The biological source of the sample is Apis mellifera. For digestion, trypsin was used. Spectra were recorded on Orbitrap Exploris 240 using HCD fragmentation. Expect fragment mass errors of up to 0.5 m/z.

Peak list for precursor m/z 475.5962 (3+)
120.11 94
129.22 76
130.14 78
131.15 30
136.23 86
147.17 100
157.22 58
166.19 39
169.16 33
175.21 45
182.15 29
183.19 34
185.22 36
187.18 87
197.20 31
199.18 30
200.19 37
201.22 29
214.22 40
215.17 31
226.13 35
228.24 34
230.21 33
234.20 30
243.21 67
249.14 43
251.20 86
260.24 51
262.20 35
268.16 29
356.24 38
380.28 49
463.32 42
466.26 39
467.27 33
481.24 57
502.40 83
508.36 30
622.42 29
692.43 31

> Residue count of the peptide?
12 residues long.

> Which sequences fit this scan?
IHETVETINQLK, probability 0.99

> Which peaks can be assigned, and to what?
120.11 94 none
129.22 76 none
130.14 78 none
131.15 30 none
136.23 86 none
147.17 100 y1
157.22 58 none
166.19 39 none
169.16 33 none
175.21 45 none
182.15 29 none
183.19 34 none
185.22 36 none
187.18 87 none
197.20 31 none
199.18 30 none
200.19 37 none
201.22 29 none
214.22 40 none
215.17 31 none
226.13 35 none
228.24 34 none
230.21 33 none
234.20 30 none
243.21 67 none
249.14 43 none
251.20 86 b2
260.24 51 y2
262.20 35 none
268.16 29 none
356.24 38 none
380.28 49 b3
463.32 42 none
466.26 39 none
467.27 33 none
481.24 57 b4
502.40 83 y4
508.36 30 none
622.42 29 none
692.43 31 none

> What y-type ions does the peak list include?
y1, y2 and y4.

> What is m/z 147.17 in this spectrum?
Assignment for m/z 147.17: y1, i.e. the last residue (K), charge 1+.